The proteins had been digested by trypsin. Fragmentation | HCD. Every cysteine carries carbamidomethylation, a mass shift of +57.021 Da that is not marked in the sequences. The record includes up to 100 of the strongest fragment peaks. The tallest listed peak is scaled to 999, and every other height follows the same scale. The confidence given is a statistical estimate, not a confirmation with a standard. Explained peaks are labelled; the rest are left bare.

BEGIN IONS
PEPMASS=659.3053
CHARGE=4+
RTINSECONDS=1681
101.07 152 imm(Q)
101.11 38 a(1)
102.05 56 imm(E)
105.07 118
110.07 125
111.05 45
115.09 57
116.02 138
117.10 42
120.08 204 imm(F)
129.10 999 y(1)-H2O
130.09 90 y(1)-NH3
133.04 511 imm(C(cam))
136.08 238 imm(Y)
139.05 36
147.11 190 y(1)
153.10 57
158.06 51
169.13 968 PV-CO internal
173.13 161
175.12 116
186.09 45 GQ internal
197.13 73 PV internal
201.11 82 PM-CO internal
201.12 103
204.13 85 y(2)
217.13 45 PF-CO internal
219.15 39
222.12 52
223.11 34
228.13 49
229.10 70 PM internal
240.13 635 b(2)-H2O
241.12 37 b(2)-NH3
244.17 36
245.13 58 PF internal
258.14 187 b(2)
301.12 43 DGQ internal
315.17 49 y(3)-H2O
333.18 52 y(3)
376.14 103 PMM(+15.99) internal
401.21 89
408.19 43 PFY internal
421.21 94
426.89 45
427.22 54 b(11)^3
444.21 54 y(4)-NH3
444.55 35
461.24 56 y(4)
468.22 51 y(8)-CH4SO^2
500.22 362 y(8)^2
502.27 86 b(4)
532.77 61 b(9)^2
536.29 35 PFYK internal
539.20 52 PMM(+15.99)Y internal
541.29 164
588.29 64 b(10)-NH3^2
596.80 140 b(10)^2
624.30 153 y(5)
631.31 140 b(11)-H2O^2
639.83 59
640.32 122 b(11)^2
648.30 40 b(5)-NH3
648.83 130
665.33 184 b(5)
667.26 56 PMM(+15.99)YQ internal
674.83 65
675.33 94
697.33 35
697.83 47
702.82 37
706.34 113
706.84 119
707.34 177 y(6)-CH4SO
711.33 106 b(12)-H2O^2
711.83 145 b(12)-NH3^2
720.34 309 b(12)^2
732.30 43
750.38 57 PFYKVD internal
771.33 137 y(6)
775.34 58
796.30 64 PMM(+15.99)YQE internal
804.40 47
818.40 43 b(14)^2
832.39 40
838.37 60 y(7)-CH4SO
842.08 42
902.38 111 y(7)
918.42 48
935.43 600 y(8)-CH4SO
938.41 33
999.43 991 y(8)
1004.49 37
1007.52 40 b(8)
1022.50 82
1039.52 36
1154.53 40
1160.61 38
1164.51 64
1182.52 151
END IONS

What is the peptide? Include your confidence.
#1 KEPFYKVDGQSCPVPMM(+15.99)YQEGK (fairly confident)